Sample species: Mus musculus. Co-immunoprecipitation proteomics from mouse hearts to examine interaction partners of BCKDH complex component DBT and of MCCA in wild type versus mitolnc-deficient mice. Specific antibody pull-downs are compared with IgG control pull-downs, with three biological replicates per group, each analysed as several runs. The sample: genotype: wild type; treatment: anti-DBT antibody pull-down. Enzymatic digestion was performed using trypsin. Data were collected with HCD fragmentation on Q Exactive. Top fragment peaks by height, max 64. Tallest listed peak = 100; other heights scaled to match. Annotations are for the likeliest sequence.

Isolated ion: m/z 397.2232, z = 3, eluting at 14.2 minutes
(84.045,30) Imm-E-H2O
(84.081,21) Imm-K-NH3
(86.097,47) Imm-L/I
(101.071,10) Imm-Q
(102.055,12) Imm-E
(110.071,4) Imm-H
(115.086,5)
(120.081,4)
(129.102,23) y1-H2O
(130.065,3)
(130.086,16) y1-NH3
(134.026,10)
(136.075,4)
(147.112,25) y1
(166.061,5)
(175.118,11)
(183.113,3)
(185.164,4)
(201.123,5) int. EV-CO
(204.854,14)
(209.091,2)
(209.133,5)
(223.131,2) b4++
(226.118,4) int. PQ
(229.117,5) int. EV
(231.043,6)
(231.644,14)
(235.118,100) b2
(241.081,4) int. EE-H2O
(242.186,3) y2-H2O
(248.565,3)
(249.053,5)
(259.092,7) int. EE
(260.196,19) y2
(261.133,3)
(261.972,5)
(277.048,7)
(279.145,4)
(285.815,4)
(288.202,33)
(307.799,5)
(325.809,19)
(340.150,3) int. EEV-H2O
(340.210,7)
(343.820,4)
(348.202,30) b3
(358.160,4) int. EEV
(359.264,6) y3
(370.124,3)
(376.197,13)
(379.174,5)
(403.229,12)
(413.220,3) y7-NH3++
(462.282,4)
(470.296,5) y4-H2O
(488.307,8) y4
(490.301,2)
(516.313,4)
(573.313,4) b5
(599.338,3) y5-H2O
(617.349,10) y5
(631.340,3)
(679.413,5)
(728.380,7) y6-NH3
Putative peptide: PHLPQEEVLK
Confidence: high
Modifications: none
Elemental formula: C54H88N14O16
Monoisotopic mass: 1188.6503 Da
Precursor mass error: -2.1 ppm
Matched intensity: 64%
Observed mass: 1188.648 Da
Termini: one end was not made by the enzyme
Residues whose order the peaks leave open: P1-H2